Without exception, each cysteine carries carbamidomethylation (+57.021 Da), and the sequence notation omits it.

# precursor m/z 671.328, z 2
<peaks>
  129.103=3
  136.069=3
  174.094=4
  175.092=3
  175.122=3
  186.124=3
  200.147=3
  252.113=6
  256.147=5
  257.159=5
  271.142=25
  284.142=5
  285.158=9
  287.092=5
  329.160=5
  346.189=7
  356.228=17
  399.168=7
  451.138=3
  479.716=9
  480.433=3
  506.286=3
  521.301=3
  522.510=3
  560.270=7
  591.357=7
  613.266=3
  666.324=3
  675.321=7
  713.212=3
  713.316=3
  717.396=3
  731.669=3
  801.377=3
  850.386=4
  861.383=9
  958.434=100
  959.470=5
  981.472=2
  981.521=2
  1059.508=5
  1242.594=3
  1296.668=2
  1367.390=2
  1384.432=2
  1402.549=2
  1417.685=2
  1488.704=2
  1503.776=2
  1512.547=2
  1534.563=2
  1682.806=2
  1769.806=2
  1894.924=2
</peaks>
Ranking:
* VGNLPWDVDNGR (prob. 99%)
Calculated monoisotopic mass: 1340.6473 Da
Intensity explained: 54%
Cleavages seen: 6 of 11
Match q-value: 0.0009
Precursor neutral mass: 1340.641 Da
Order not shown by the fragments: G2-N3, W6-D7, V8-D9, N10-R12
Annotation: 129.103 -> a2; 271.142 -> b3; 285.158 -> internal GNL; 329.160 -> y3-NH3; 346.189 -> y3; 399.168 -> internal PWD; 479.716 -> y8++; 560.270 -> y5; 861.383 -> y7; 958.434 -> y8; 1242.594 -> y11

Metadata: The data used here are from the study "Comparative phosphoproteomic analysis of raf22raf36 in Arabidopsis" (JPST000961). Sample source (organism): Arabidopsis thaliana. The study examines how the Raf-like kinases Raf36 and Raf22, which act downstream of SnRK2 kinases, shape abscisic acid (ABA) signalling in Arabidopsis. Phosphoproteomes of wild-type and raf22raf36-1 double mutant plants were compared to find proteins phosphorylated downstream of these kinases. enzyme=trypsin. The peptides were measured on TripleTOF 5600.